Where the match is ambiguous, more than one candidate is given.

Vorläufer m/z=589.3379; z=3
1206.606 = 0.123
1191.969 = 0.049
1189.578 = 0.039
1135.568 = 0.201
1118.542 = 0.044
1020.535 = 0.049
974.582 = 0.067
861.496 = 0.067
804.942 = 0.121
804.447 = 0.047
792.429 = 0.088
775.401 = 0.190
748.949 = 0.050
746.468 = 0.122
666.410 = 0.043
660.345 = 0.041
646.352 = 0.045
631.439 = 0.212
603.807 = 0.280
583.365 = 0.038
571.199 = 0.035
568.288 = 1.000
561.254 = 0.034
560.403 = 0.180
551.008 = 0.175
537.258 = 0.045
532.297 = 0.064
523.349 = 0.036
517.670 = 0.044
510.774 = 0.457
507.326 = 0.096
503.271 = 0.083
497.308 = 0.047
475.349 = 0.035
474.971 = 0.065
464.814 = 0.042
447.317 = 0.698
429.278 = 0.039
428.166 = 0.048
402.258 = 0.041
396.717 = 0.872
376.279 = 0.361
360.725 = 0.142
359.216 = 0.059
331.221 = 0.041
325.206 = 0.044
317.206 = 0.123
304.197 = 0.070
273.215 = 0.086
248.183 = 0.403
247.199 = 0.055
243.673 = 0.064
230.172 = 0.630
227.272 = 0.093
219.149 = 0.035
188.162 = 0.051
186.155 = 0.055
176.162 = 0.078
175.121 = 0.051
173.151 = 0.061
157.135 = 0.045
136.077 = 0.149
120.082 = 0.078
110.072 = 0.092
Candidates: {"[TMT6plex]-RQYDIDDAIAK[TMT6plex]": "99%"}
Chemical formula: C72[13C]8H130N18[15N]2O24; Monoisotopic mass: 1764.9776 Da; Precursor error: +8.1 ppm; Share of listed intensity explained: 66%; Bonds covered: 7 of 10; Source protein: Plectin (PLEC, Q15149); Location: 4338-4348; Specificity: one end was not made by the enzyme
Ions assigned:
  568.288 b7 2+
  396.717 b4 2+
  447.317 y2
  230.172 tag ion
  510.774 b6 2+
  376.279 y1
  603.807 b8 2+
  631.439 y4
  1135.568 b7
  775.401 b4-NH3
  560.403 y3
  136.077 imm. Y
  1206.606 b8
  746.468 y5
  792.429 b4
  974.582 y7
  861.496 y6
  1020.535 b6
  497.308 b2-NH3
  1118.542 b7-NH3
  660.345 b9 2+
  1189.578 b8-NH3

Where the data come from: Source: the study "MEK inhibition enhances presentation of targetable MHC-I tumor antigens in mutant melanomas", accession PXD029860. Sample: Homo sapiens. Enzyme used for proteolysis: trypsin. Fragmentation: HCD; instrument: Orbitrap Exploris 480.